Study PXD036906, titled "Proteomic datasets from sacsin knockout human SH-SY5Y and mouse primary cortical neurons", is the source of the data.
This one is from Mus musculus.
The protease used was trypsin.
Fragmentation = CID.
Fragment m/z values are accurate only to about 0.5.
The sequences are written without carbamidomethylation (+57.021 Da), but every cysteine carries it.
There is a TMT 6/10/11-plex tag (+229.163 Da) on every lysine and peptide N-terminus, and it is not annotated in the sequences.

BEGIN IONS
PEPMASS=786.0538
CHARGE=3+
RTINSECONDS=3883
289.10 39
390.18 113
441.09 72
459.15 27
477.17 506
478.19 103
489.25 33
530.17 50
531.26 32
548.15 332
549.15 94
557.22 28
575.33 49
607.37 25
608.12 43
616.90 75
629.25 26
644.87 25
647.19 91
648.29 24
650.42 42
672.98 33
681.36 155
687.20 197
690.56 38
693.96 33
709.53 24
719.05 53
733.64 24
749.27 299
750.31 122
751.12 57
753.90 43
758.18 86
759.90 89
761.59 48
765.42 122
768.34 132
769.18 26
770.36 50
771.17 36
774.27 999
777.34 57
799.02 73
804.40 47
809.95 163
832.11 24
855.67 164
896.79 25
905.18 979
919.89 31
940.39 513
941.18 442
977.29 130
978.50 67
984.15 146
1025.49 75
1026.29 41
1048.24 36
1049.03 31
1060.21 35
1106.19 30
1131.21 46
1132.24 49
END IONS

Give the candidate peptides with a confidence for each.
EYQVPMATTEGCLVASTNR
Confidence: 0.99
Could also be: none close

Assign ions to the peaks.
y2 (289.10), y3 (390.18), y4-18 (459.15), y4 (477.17), y4 M+1 (478.19), y5-18 (530.17), y5 (548.15), y5 M+1 (549.15), y6-18 (629.25), y6 (647.19), y6 M+1 (648.29), b10-18^2 or y13-18^2 (681.36), b4 (749.27), b4 M+1 (750.31), y15^2 (804.40), b13^2 (855.67), b14^2 (905.18), b15^2 (940.39), y9 or b6 (977.29), b16^2 (984.15)

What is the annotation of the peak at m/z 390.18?
Ion: y3. m/z: 390.18. Corresponds to the last 3 residues (TNR), charge 1+.